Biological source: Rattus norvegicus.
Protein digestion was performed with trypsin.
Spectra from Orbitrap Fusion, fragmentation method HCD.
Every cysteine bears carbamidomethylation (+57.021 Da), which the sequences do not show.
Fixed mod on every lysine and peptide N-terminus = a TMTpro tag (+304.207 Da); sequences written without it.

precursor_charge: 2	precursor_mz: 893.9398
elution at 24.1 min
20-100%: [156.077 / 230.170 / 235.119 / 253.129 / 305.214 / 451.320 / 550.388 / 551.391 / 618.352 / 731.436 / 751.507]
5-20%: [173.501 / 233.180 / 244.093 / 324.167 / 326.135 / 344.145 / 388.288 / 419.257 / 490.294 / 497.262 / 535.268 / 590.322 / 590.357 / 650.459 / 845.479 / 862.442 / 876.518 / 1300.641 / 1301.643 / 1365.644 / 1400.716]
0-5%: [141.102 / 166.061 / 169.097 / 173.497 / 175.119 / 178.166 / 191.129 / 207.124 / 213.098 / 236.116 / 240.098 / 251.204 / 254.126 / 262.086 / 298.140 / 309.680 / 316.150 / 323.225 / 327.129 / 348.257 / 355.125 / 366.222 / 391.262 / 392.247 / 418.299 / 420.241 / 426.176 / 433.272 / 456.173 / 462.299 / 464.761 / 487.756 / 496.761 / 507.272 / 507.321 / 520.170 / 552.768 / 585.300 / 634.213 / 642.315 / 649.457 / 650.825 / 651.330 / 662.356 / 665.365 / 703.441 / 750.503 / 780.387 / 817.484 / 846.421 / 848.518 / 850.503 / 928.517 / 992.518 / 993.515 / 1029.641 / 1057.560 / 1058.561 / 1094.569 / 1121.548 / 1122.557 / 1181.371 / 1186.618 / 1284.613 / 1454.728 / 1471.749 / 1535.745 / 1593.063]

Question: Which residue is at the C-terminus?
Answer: H, histidine.

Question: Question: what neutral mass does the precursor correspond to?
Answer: 1785.865 Da [(m/z − 1.00728) × 2].

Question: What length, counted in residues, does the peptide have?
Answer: Length: 13 residues.

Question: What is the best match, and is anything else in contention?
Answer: NAQLNM(+15.99)EQDVAPH
Confidence: high, 99%
Other contenders: none in contention

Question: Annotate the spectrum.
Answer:
- 156.077: y1
- 253.129: y2
- 324.167: y3
- 419.257: b1
- 490.294: b2
- 618.352: b3
- 731.436: b4
- 845.479: b5
- 992.518: b6
- 1121.548: b7
- 235.119: y2-H2O
- 928.517: b6-CH4SO
- 1057.560: b7-CH4SO
- 1300.641: b9-CH4SO
- 391.262: a1
- 462.299: a2
- 590.357: a3
- 703.441: a4
- 817.484: a5
- 520.170: int. M(+15.99)EQD
- 305.214: tag ion
- 1122.557: b7 iso1